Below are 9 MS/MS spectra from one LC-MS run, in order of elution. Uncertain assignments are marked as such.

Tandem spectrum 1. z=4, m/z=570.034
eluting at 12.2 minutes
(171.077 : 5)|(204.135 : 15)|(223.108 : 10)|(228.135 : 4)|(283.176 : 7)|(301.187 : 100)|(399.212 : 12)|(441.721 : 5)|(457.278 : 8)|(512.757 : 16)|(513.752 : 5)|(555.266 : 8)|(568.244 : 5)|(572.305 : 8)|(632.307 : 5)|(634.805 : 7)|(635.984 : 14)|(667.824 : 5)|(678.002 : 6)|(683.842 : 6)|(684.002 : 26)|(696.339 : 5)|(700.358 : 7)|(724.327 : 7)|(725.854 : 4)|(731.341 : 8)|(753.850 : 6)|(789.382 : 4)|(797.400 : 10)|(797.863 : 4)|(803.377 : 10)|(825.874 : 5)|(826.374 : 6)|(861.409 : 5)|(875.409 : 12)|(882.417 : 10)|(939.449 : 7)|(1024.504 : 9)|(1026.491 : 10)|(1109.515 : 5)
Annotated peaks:
204.135  y2
301.187  y3
457.278  y5
572.305  y6
700.358  y8
399.212  y9++
1024.504  y12
512.757  y12++
635.984  y21+++
684.002  y23+++
228.135  b3
939.449  b11
683.842  b15++
789.382  b18++
283.176  y3-H2O
171.077  int P[Oxidation]G
What it could be: {"GGLGSP[Oxidation]GPKGDKGEP[Oxidation]GGPGADGVPGK": 0.30}

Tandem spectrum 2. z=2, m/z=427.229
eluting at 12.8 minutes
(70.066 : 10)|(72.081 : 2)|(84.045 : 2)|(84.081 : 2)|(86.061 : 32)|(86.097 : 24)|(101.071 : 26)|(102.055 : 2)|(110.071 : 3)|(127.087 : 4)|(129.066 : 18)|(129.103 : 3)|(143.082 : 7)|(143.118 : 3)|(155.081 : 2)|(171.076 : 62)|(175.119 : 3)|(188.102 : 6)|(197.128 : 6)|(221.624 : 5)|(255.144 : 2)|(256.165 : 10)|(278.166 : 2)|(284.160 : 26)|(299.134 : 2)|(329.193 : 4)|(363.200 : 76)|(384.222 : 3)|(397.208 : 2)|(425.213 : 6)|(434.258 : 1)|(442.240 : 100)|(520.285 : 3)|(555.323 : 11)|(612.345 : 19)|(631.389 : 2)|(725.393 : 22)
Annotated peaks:
175.119  y1
329.193  y3
442.240  y4
221.624  y4++
555.323  y5
278.166  y5++
612.345  y6
299.134  b4
255.144  y2-NH3
425.213  y4-NH3
284.160  int GLP[Oxidation]
70.066  Imm-P
86.097  Imm-L/I
What it could be: {"GSPGLP[Oxidation]GPR": 0.75}

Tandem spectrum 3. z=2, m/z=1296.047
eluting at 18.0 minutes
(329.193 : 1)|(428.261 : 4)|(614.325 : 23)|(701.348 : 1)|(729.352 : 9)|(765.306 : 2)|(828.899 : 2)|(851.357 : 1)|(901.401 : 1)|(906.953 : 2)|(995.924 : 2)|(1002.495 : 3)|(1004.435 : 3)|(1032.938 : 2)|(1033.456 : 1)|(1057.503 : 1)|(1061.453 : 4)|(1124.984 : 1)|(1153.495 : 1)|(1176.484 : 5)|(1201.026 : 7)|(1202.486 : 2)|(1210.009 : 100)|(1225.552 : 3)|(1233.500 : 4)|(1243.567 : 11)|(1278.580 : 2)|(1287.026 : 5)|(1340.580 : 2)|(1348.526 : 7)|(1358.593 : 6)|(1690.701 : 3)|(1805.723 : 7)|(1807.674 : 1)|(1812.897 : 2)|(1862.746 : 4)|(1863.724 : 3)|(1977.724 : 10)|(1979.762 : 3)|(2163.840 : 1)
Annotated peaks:
329.193  y3
428.261  y4
614.325  y6
729.352  y7
901.401  y9
1057.503  y10
1243.567  y12
1358.593  y13
1004.435  y20++
1032.938  y21++
1124.984  y23++
1153.495  y24++
851.357  b10
1061.453  b12
1233.500  b14
1348.526  b15
1690.701  b18
1862.746  b20
2163.840  b23
1225.552  y12-H2O
1340.580  y13-H2O
995.924  y20-NH3++
1201.026  y25-H2O++
1033.456  a12
What it could be: {"GDP[Oxidation]GPSGPP[Oxidation]GPP[Oxidation]GDDGERGDDGEVGPR": 0.65}

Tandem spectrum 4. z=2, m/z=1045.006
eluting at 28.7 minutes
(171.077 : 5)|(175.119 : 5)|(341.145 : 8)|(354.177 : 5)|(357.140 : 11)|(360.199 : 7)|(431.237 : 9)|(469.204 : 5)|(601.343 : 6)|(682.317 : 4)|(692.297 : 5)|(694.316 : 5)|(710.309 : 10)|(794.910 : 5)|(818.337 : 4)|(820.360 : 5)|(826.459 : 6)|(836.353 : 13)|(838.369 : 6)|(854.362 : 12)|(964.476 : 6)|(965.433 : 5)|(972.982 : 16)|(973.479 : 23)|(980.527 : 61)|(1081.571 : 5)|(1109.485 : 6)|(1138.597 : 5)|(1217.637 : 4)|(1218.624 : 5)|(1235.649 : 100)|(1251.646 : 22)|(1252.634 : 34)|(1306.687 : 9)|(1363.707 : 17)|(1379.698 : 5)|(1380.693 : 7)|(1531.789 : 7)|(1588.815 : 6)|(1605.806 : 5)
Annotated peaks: -
What it could be: no confident match

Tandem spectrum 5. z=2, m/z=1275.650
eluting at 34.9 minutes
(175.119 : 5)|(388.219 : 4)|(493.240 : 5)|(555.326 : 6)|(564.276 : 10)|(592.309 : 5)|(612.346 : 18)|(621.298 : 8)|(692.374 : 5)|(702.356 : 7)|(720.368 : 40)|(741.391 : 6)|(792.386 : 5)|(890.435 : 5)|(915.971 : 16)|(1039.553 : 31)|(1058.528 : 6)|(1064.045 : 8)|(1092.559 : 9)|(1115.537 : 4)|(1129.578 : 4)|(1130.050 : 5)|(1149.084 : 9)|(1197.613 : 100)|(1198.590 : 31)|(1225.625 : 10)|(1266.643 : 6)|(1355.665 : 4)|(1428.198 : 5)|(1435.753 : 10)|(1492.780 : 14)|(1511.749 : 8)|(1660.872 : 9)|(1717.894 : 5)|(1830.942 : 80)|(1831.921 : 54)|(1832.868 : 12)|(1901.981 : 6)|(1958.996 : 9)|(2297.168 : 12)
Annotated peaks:
175.119  y1
555.326  y5
612.346  y6
741.391  y7
1039.553  y10
1225.625  y12
1435.753  y14
1492.780  y15
1660.872  y17
1717.894  y18
1830.942  y19
915.971  y19++
1901.981  y20
1958.996  y21
1064.045  y23++
1092.559  y24++
2297.168  y25
1149.084  y25++
1197.613  y26++
592.309  b7
720.368  b9
890.435  b11
1058.528  b13
1115.537  b14
1511.749  b18
702.356  b9-H2O
692.374  a9
1266.643  precursor-H2O++
493.240  int PP[Oxidation]GPAG
What it could be: {"VGPP[Oxidation]GPAGAP[Oxidation]GPAGPLGEP[Oxidation]GKEGPP[Oxidation]GLR": 0.70}

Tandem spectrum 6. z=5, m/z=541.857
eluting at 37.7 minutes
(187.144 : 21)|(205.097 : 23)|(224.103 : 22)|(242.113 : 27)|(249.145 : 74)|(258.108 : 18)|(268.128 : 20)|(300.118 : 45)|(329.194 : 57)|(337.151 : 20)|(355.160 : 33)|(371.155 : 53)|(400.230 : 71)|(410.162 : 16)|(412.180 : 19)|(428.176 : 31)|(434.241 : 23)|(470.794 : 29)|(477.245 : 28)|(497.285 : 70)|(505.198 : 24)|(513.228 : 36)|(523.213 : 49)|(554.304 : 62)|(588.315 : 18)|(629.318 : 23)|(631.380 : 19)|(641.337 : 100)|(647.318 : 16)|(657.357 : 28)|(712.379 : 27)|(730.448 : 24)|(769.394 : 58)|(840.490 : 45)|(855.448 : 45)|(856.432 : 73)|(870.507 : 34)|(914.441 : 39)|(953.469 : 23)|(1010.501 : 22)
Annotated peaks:
329.194  y3
400.230  y4
497.285  y5
249.145  y5++
554.304  y6
641.337  y7
712.379  y8
769.394  y9
856.432  y10
953.469  y11
477.245  y11++
1010.501  y12
205.097  b2
647.318  b7
914.441  b10
224.103  int GPS-H2O
242.113  int GPS
258.108  int EQ
268.128  int GPP[Oxidation]
300.118  int P[Oxidation]GE
355.160  int PP[Oxidation]GS
371.155  int P[Oxidation]GSP[Oxidation]
412.180  int EQGP
428.176  int P[Oxidation]GEQ
What it could be: {"GFSGLQGPP[Oxidation]GPP[Oxidation]GSP[Oxidation]GEQGPSGASGPAGPR": 0.30}

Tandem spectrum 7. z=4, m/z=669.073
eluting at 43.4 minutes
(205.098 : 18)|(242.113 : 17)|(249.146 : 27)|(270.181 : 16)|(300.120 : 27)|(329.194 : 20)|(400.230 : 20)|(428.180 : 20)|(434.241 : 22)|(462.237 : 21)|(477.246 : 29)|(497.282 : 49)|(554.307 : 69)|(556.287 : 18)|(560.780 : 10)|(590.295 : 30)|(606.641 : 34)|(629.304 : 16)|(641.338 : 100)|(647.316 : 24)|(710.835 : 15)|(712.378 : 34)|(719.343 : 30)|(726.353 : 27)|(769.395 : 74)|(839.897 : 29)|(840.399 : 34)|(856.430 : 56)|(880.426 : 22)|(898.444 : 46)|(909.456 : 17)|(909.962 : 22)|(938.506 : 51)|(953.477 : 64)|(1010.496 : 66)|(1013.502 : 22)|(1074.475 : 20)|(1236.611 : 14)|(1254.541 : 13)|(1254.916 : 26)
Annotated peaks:
329.194  y3
400.230  y4
497.282  y5
249.146  y5++
554.307  y6
641.338  y7
712.378  y8
769.395  y9
856.430  y10
953.477  y11
477.246  y11++
1010.496  y12
719.343  y16++
839.897  y19++
205.098  b2
462.237  b5
590.295  b6
647.316  b7
898.444  b10
1236.611  b14
560.780  y13-H2O++
710.835  y16-NH3++
629.304  b7-H2O
726.353  b8-H2O
880.426  b10-H2O
434.241  a5
242.113  int PGS
300.120  int P[Oxidation]GE
428.180  int P[Oxidation]GEQ
840.399  y19++ iso1
What it could be: {"GFSGLQGPPGPPGSP[Oxidation]GEQGPSGASGPAGPR": 0.65}

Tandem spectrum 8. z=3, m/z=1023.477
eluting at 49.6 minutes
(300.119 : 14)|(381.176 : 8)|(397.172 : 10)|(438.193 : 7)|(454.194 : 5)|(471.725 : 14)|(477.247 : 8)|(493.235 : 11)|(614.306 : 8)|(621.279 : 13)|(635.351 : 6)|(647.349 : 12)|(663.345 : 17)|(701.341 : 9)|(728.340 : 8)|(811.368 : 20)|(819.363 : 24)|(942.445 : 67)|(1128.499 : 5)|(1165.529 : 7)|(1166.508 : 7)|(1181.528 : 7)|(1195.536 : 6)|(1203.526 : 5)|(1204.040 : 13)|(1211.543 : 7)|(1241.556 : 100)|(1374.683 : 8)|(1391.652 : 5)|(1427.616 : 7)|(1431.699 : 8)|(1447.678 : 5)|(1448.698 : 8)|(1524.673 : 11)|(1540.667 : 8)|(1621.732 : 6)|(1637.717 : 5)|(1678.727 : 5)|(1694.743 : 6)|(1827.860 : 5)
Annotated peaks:
614.306  y6
701.341  y7
942.445  y10
471.725  y10++
1128.499  y12
1241.556  y13
621.279  y13++
1427.616  y15
1524.673  y16
1637.717  y17
819.363  y17++
1694.743  y18
1211.543  y25++
647.349  b8
1374.683  b15
1431.699  b16
1827.860  b20
300.119  int GEP[Oxidation]
397.172  int P[Oxidation]PGE
454.194  int PGEP[Oxidation]G
477.247  int PGPPGA
What it could be: {"GLPGPPGAP[Oxidation]GPQGFQGP[Oxidation]PGEP[Oxidation]GEP[Oxidation]GASGPMGPR": 0.15, "GLPGP[Oxidation]PGAPGPQGFQGPP[Oxidation]GEP[Oxidation]GEP[Oxidation]GASGPMGPR": 0.05, "GLP[Oxidation]GPPGAPGPQGFQGP[Oxidation]PGEP[Oxidation]GEP[Oxidation]GASGPMGPR": 0.05, "GLPGPP[Oxidation]GAPGPQGFQGP[Oxidation]PGEP[Oxidation]GEP[Oxidation]GASGPMGPR": 0.05}
Localization is not certain.

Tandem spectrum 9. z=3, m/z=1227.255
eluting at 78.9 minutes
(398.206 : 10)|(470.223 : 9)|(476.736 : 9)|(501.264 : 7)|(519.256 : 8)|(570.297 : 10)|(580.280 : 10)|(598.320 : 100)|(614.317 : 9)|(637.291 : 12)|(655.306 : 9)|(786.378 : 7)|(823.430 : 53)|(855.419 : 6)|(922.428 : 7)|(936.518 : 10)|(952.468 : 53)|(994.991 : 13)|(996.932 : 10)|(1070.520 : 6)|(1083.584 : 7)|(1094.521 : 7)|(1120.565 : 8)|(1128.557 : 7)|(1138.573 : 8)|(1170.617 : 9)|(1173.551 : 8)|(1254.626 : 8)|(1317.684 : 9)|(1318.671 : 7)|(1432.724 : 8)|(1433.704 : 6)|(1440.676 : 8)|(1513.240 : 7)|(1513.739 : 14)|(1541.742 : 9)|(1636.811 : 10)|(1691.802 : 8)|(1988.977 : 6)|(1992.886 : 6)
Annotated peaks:
501.264  y4
598.320  y5
823.430  y7
936.518  y8
1083.584  y9
1170.617  y10
1317.684  y11
1432.724  y12
1636.811  y14
1988.977  y18
994.991  y18++
1120.565  y21++
1513.240  y30++
1541.742  y31++
655.306  b8
922.428  b11
1173.551  b14
1440.676  b17
1691.802  b20
637.291  b8-H2O
519.256  int PP[Oxidation]GPPG
1513.739  y30++ iso1
What it could be: {"TGDAGPVGPP[Oxidation]GPPGPP[Oxidation]GPPGPPSAGFDFSFLPQPPQEK": 0.25, "TGDAGPVGPP[Oxidation]GPPGPPGPP[Oxidation]GPPSAGFDFSFLPQPPQEK": 0.05}
Localization is not certain.

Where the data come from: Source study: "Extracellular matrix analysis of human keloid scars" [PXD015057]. The sample under study is from Homo sapiens. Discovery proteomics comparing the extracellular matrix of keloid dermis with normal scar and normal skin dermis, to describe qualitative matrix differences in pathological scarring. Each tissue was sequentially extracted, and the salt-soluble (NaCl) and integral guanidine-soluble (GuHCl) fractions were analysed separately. Enzyme: trypsin. Measured on Q Exactive.